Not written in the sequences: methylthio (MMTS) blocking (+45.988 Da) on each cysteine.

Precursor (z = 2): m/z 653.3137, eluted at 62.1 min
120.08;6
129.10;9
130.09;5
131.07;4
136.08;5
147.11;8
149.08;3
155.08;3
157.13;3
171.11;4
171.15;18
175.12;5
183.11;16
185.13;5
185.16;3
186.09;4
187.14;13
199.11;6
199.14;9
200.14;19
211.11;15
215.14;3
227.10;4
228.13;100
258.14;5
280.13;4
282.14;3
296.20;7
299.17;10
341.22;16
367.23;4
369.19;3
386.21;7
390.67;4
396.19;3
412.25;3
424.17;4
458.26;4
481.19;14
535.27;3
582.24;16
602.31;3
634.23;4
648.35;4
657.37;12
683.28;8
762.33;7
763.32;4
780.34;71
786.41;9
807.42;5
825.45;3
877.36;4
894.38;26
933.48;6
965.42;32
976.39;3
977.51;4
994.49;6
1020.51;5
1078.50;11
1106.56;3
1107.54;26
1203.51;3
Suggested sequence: LNIANPTTGCQK
Posterior probability: 99%
Not ruled out: nothing close
PTMs: only the fixed ones
Elemental formula: C53H92N16O18S2
Calculated monoisotopic mass: 1304.6217 Da
Precursor error: -6.8 ppm
Intensity explained: 65%
Bonds covered: 9 of 11
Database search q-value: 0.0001
Neutral mass: 1304.613 Da
Order not fixed by the main ion series: L1-N2, C10-Q11
Fragment ions: y1-H2O at 129.10; y1-NH3 at 130.09; y1 at 147.11; internal-IA-CO at 157.13; internal-PT-CO at 171.11; internal-IA at 185.13; internal-AN at 186.09; internal-PT at 199.11; a2 at 200.14; b2-NH3 at 211.11; b2 at 228.13; y2-NH3 at 258.14; internal-NIA at 299.17; b3 at 341.22; y7++ at 390.67; b4 at 412.25; y3 at 424.17; y4 at 481.19; y5 at 582.24; internal-PTTGCQ at 634.23; y6 at 683.28; y7-H2O at 762.33; y7 at 780.34; b8 at 825.45; y8-NH3 at 877.36; y8 at 894.38; y9 at 965.42; y10 at 1078.50

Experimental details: organism=Marchantia polymorpha. Protease for the digest: trypsin. The instrument in this experiment was Orbitrap Exploris 480; ions were fragmented by HCD.